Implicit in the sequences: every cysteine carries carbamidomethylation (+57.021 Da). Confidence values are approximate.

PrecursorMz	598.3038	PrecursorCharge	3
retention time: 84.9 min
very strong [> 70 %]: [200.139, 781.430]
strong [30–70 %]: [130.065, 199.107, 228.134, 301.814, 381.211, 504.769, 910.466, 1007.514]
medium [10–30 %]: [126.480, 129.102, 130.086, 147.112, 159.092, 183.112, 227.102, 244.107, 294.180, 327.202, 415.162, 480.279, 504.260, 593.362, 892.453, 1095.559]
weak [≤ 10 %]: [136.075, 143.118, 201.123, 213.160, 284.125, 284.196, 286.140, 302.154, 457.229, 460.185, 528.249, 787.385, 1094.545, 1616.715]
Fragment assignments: [(147.112, "y1"), (294.180, "y2"), (381.211, "y3"), (480.279, "y4"), (593.362, "y5"), (781.430, "y7"), (910.466, "y8"), (1007.514, "y9"), (504.260, "y9++"), (1094.545, "y10"), (228.134, "b2"), (327.202, "b3"), (129.102, "y1-H2O"), (130.086, "y1-NH3"), (892.453, "y8-H2O"), (200.139, "a2"), (199.107, "internal-PE-CO"), (213.160, "internal-LV"), (227.102, "internal-PE"), (244.107, "internal-GW"), (284.125, "internal-PEG"), (286.140, "internal-VEG"), (302.154, "internal-GMI"), (415.162, "internal-PEGM"), (528.249, "internal-PEGMI"), (159.092, "W immonium")]
Peptide: NLVEGWSPEGMIVSFK
Confidence: 0.99
Calculated monoisotopic mass: 1791.8866 Da
Error: +1.7 ppm
Matched intensity: 75%
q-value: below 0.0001
Protein match: Phosphopantothenate-cysteine ligase (SMACR_05243, A0A8S8ZTD0)
Species: Sordaria macrospora
Precursor neutral mass: 1791.890 Da

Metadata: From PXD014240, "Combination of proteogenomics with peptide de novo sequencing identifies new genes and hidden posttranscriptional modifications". This one is from Sordaria macrospora. Recorded for this sample: strain: R19027 (wild type); genotype: wild type; genome: PRJNA391581; material: mycelium; time: 7 days; medium: BMM liquid medium; method: trypsin digestion, pH 8. The digesting enzyme was trypsin.